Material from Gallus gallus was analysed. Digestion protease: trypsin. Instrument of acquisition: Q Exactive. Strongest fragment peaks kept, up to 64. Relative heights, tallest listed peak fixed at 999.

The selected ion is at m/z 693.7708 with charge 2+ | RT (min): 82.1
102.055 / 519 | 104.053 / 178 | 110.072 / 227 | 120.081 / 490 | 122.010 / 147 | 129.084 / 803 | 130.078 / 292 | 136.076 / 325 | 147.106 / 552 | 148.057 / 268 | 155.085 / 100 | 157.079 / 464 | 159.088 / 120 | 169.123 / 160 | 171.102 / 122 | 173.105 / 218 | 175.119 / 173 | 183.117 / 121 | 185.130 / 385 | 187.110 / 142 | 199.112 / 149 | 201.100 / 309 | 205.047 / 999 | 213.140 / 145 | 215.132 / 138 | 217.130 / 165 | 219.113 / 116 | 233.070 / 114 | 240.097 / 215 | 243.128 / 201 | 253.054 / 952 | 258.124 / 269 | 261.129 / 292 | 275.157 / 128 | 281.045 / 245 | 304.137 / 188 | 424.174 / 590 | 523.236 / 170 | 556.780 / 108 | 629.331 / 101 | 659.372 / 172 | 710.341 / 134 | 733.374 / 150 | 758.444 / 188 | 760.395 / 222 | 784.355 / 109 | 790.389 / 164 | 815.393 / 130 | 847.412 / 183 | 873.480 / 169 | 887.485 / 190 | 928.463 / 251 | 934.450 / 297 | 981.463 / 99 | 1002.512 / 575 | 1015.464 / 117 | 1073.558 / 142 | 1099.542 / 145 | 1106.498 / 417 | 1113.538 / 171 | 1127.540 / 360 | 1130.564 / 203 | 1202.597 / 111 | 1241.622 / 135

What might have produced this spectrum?
C(mmts)MGDSGGPLVC(mmts)QK, probability 0.99

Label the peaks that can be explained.
104.053: Imm-M | 122.010: a1 | 253.054: a2 | 281.045: b2 | 424.174: y3 | 523.236: y4 | 733.374: y6 | 790.389: y7 | 847.412: y8 | 934.450: y9 | 1106.498: y11

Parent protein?
Chymotrypsinogen B (P00767, Bos taurus), residues 191 to 203 (shared; other genes: 1).

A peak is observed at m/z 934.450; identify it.
The peak at m/z 934.450 is the ion y9, which here means the last 9 residues (SGGPLVCQK), charge 1+.

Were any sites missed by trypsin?
The peptide contains none.